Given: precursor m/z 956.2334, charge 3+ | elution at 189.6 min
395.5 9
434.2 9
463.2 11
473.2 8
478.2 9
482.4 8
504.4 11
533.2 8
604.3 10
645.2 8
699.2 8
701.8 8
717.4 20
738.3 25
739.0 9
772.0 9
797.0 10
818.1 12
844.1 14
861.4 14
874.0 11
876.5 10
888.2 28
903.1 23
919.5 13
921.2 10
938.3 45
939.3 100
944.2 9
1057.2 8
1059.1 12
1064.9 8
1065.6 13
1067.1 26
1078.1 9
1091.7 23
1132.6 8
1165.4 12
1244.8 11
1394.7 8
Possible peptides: {"[TMT6plex]-QAPVIPGQAPPLIQYFSLLLDK[TMT6plex]": "low, 60%"}
Precursor neutral mass: 2865.678 Da
Peak annotations: y2-18 473.2, y7^2 533.2, y3 604.3, y4-18 699.2, y4 717.4, b5 738.3, y17^2 1065.6, b9 1091.7, b19^2 1132.6

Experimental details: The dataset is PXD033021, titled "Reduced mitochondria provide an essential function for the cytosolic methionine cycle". Source organism: Paratrimastix pyriformis. Sample details: material: cells; tmt channels: differential centrifugation subcellular fractions (LOPIT). enzyme=trypsin. How were the spectra acquired? On Orbitrap Fusion, using CID. Expect fragment mass errors of up to 0.5 m/z.